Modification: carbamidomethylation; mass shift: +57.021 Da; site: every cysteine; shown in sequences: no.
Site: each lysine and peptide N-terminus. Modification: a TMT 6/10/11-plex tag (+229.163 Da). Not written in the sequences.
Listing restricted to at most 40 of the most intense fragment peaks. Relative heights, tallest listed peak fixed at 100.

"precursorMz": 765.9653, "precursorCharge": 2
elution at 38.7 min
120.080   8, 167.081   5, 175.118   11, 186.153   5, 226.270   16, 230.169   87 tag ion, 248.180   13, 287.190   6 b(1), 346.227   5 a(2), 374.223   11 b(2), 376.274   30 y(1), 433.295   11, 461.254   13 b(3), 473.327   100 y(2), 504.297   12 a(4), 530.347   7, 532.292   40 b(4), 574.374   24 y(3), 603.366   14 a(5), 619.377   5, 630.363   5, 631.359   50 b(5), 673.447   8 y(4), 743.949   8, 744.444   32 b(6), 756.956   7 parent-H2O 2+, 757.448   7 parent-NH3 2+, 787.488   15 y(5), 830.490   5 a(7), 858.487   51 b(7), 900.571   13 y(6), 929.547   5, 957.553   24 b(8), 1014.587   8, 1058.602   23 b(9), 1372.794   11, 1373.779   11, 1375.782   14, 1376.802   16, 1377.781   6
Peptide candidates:
1) GSSAVLNVTPK (0.99)
PTMs: only the fixed ones | Theoretical neutral mass: 1529.9183 Da | Explained intensity: 78% | Cleavages seen: 10 of 10 | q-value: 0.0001 | From protein: DENN domain-containing protein 3 (DENND3, A2RUS2) | Measured neutral mass: 1529.916 Da | Stretches of unproven order: none

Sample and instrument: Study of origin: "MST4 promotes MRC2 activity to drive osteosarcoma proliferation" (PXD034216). Material from Homo sapiens was analysed. The study examines how the kinase MST4 drives osteosarcoma cell proliferation. SaOS-2 osteosarcoma cells overexpressing MST4 were compared with empty-vector control cells (three dish replicates each) by TMT-labelled quantitative proteomics, with follow-up PRM validation and siRNA knockdown of candidate proteins. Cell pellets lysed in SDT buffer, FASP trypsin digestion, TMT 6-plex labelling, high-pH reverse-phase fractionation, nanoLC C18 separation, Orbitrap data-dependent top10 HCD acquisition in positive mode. Experimental condition: strain: SaOS-2; material: osteosarcoma cells; tmt mix: MST4 overexpression and empty vector control, three replicates each. Proteins were cut into peptides with trypsin. Instrument = Orbitrap Fusion; fragmentation = HCD.